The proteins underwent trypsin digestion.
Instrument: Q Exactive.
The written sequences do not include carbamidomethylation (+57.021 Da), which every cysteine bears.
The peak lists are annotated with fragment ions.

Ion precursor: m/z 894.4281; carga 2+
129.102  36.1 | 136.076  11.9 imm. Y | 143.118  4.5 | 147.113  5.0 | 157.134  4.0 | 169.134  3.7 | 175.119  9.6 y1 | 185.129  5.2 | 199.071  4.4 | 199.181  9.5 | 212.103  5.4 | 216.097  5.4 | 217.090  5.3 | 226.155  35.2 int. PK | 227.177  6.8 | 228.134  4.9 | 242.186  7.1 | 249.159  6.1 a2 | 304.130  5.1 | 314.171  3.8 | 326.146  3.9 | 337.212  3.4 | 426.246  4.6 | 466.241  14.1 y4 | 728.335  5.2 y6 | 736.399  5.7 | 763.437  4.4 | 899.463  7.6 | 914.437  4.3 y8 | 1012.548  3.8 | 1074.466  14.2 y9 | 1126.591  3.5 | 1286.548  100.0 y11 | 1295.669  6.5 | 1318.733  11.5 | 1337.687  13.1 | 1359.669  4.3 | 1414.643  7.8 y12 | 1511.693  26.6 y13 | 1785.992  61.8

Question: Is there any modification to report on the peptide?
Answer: None to report.

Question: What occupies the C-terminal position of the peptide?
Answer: Arginine, R.

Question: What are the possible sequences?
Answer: LYPKPDCSVFDSFGR
ID confidence: 0.99
Other possibilities: none found

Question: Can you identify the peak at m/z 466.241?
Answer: Assignment for m/z 466.241: y4, i.e. the last 4 residues (SFGR), charge 1+.